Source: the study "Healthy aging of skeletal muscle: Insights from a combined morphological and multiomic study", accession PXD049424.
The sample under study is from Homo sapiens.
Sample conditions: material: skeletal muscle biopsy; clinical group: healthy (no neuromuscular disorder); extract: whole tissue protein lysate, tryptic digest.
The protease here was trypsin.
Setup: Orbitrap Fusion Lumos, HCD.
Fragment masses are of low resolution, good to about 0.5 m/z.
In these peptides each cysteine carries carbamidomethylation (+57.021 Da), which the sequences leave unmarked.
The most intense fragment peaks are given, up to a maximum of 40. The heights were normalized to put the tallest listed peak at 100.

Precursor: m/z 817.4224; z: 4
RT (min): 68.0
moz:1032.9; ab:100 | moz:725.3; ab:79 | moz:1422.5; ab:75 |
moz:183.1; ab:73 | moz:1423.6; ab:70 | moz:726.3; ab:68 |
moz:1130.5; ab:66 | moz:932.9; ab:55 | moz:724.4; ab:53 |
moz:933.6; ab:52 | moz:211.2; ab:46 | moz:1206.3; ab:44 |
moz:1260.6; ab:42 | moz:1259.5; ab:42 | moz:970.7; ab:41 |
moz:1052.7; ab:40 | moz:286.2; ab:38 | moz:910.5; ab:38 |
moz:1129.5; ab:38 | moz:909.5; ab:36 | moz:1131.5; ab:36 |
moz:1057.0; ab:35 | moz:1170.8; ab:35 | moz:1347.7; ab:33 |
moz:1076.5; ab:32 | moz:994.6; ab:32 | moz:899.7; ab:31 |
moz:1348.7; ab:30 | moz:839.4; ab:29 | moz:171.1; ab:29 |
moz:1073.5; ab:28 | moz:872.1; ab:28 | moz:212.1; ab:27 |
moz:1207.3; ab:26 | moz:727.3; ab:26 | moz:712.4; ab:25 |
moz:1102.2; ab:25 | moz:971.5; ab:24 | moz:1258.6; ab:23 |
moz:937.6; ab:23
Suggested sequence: VADALTN[+0.9840]AVAHVDDMPNALSALSDLHAHKLR
Conf.: leaning, 70%
Alternative assignments: VADALTNAVAHVDDMPNALSALSDLHAHKLR picked at isotope +1 (doubtful, 20%)
Either deamidation, or the instrument picked a heavier isotope.
Species: Homo sapiens
Measured neutral mass: 3265.660 Da
Annotation (top candidate):
| m/z | ion |
|---|---|
| 171.1 | b2 |
| 286.2 | b3 |
| 839.4 | b9-NH3 |
| 872.1 | y16(2+) |
| 899.7 | y25(3+) |
| 909.5 | b10-H2O |
| 937.6 | y17(2+) |
| 970.7 | y27(3+) |
| 1032.9 | y29(3+) |
| 1052.7 | y19(2+) |
| 1076.5 | y9 |
| 1102.2 | y20(2+) |
| 1130.5 | b23-H2O(2+) |
| 1170.8 | y21(2+) |
| 1206.3 | y22(2+) |
| 1260.6 | y11 |
| 1347.7 | y12 |